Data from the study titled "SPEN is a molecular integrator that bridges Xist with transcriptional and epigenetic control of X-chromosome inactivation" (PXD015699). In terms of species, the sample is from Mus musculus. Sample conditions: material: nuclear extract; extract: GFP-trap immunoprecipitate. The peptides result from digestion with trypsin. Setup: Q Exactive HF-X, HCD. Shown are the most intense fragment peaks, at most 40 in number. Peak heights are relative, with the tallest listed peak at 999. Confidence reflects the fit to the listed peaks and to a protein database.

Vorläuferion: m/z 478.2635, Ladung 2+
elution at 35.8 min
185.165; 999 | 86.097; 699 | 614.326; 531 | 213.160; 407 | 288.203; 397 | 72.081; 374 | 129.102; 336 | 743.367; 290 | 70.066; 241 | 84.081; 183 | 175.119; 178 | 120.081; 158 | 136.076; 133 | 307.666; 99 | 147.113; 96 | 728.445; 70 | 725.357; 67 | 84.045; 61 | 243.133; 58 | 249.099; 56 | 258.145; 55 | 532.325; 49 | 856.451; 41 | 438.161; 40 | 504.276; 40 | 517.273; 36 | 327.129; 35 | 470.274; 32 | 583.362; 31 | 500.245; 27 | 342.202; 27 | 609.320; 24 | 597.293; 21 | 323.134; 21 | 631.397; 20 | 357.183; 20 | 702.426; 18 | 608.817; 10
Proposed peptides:
- VIEPNDLR - firm
Elemental formula: C41H70N12O14
Theoretical neutral mass: 954.5134 Da
Explained intensity: 77%
From protein: BCLAF1 and THRAP3 family member 3 (Bclaf3, A2AG58)
Taxon: Mus musculus
Residues the ladder does not order: N5-D6
Marked peaks: 70.07 = imm. P | 72.08 = imm. V | 84.05 = imm. E-H2O | 86.10 = imm. L/I | 175.12 = y1+ | 185.17 = a2+ | 213.16 = b2+ | 243.13 = int IE | 288.20 = y2+ | 307.67 = y5++ | 327.13 = int PND | 342.20 = b3+ | 500.25 = y4-NH3+ | 517.27 = y4+ | 597.29 = y5-NH3+ | 614.33 = y5+ | 725.36 = y6-H2O+ | 743.37 = y6+ | 856.45 = y7+